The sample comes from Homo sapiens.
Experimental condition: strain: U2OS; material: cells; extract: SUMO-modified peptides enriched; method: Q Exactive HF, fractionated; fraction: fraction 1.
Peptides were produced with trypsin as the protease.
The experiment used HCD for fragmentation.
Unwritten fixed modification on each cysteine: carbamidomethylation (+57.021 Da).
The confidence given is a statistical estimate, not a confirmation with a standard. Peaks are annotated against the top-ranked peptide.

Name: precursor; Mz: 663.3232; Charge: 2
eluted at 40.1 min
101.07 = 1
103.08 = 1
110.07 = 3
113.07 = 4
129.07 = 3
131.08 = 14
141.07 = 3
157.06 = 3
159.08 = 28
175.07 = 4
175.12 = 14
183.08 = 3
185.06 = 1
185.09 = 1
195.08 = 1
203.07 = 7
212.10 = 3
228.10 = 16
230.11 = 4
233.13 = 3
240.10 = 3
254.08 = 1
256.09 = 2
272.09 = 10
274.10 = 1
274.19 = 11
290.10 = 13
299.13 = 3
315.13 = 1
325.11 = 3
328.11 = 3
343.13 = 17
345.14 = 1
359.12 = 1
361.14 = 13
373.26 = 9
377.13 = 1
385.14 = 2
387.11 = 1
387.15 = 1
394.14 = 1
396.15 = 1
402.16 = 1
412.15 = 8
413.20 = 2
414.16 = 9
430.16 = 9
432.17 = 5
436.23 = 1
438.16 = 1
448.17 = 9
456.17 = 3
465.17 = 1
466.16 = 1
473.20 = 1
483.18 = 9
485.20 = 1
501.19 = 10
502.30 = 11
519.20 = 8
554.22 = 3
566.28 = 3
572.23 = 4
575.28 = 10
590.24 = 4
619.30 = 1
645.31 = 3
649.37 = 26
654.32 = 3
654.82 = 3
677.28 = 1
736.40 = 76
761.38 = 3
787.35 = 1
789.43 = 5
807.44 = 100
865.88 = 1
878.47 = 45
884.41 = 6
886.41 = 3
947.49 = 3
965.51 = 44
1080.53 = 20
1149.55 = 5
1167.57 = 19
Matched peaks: 175.12 = y1 +R | 274.19 = y2 +V | 373.26 = y3 +V | 502.30 = y4 +E | 649.37 = y5 +F | 736.40 = y6 +S | 807.44 = y7 +A | 878.47 = y8 +A | 965.51 = y9 +S | 1080.53 = y10 +D | 1167.57 = y11 +S | 159.08 = b2 +AS | 361.14 = b4 +SD | 448.17 = b5 +S | 519.20 = b6 +A | 590.24 = b7 +A | 677.28 = b8 +S | 789.43 = y7-H2O | 947.49 = y9-H2O | 1149.55 = y11-H2O | 575.28 = y11-H2O++ | 141.07 = b2-H2O | 228.10 = b3-H2O | 343.13 = b4-H2O | 430.16 = b5-H2O | 501.19 = b6-H2O | 572.23 = b7-H2O | 131.08 = a2 | 654.32 = parent-H2O++ | 157.06 = SS-H2O internal | 175.07 = SS internal | 185.06 = SD-H2O internal | 203.07 = SD internal | 212.10 = SAA-H2O internal | 230.11 = SAA internal | 256.09 = DSA-H2O internal | 272.09 = SSD-H2O internal | 274.10 = DSA internal | 290.10 = SSD internal | 345.14 = DSAA internal | 377.13 = SSDS internal | 654.82 = parent-H2O++ 13C
Interpretation: ASSDSAASFEVVR (99%)
Modified residues: none | Calculated mass: 1324.6259 Da | Precursor mass error: +4.5 ppm | Bonds covered: 11 of 12 | Protein: Zinc finger protein 106 (ZNF106, Q9H2Y7) | Position in protein: 418-430